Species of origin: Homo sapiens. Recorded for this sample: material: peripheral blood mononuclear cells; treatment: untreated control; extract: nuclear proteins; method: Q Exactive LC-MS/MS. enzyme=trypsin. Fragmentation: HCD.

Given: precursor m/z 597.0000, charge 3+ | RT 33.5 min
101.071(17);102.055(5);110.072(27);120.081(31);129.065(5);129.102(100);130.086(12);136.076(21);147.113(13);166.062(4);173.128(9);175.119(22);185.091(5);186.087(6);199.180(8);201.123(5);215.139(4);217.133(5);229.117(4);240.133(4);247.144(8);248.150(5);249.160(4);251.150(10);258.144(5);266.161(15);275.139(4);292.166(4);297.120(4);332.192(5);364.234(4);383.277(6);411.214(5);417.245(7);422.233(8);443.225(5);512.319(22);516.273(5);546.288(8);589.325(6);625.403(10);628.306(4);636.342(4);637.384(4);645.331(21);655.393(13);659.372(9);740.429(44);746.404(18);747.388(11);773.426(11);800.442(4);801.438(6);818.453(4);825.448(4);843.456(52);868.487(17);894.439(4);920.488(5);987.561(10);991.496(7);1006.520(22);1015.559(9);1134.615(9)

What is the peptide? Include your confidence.
1. KYIIHKYPSLELER, 0.90

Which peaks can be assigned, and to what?
immonium E: 102.06
immonium H: 110.07
immonium Y: 136.08
y1: 175.12
b2-NH3: 275.14
b2: 292.17
internal-IIH: 364.23
y3: 417.25
y7²⁺: 422.23
y4: 546.29
y10²⁺: 636.34
b5-H2O: 637.38
b5: 655.39
y5: 659.37
y6: 746.40
y7-H2O: 825.45
y7: 843.46
y8: 1006.52
y9: 1134.62
Likely interfering peptide: RILELDQFKGQQGQK, charge 3, m/z 596.66; its peaks: y1 147.11, y3 332.19, b3 383.28, b4 512.32, b5 625.40, y6 645.33, b6 740.43, y7 773.43, b7 868.49, y8 920.49, b8 1015.56